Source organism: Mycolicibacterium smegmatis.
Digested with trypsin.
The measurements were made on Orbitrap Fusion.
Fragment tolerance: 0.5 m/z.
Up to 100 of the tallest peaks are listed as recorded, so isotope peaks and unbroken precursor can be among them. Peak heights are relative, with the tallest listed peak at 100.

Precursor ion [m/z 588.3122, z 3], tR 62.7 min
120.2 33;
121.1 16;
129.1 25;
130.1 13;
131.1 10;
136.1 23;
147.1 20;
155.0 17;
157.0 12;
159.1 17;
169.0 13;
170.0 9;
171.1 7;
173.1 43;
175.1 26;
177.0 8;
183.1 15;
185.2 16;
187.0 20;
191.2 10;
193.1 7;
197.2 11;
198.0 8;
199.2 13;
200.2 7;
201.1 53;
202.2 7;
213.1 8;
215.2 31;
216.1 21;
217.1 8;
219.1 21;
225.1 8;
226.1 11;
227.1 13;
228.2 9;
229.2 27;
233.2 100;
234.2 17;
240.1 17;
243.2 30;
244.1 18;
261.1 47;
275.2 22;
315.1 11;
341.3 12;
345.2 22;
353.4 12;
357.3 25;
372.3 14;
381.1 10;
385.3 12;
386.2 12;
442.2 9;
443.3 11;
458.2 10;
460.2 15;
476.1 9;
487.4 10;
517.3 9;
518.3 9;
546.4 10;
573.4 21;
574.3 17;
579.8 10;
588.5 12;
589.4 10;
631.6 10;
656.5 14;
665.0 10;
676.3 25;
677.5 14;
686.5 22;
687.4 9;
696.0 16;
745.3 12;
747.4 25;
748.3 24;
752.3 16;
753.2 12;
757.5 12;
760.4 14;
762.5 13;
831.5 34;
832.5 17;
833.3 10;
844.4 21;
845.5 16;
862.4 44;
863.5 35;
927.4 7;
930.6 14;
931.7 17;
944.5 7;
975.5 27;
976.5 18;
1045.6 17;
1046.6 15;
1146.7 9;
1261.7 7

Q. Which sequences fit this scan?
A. FLLENTDVANEIEKK
ID confidence: secure
Alternatives: none in contention

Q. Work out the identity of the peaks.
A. 147.1 y1 | 275.2 y2 | 517.3 y4 | 760.4 y6 | 831.5 y7 | 930.6 y8 | 1045.6 y9 | 1146.7 y10 | 752.3 y13 2+ | 261.1 b2 | 243.2 b2-H2O | 233.2 a2 | 120.2 F immonium | 832.5 y7 M+1